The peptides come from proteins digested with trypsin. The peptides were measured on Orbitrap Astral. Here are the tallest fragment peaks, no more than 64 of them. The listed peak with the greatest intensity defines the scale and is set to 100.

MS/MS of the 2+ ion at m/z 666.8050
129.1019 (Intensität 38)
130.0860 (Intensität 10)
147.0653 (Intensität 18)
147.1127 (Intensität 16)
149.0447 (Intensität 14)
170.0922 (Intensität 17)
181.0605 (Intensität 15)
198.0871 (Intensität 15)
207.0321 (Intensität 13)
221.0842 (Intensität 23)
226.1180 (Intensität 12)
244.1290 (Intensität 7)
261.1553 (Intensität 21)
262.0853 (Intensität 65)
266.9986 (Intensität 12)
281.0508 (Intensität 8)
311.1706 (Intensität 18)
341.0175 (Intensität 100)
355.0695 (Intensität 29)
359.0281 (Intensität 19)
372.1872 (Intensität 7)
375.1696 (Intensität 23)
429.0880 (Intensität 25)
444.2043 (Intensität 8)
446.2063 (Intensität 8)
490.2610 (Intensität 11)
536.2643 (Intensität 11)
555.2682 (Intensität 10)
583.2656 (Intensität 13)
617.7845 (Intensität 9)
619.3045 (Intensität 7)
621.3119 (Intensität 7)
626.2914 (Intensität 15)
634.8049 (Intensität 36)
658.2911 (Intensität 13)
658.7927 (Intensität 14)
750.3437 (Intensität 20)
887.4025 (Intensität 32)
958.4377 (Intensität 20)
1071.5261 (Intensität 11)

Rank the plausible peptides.
- NM[+15.9949]LAHMETQNK	high

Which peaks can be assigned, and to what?
147.1127 y1, 261.1553 y2, 490.2610 y4, 619.3045 y5, 750.3437 y6, 887.4025 y7, 444.2043 y7^2, 958.4377 y8, 1071.5261 y9, 536.2643 y9^2, 262.0853 b2, 375.1696 b3, 446.2063 b4, 583.2656 b5, 129.1019 y1-H2O, 130.0860 y1-NH3, 244.1290 y2-NH3, 372.1872 y3-NH3, 198.0871 b2-CH4SO, 311.1706 b3-CH4SO, 555.2682 a5, 634.8049 p-CH4SO^2, 658.2911 p-NH3^2, 658.7927 p-NH3^2 M+1

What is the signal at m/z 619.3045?
The ion y5 gives the peak at m/z 619.3045; it corresponds to the last 5 residues (ETQNK), charge 1+.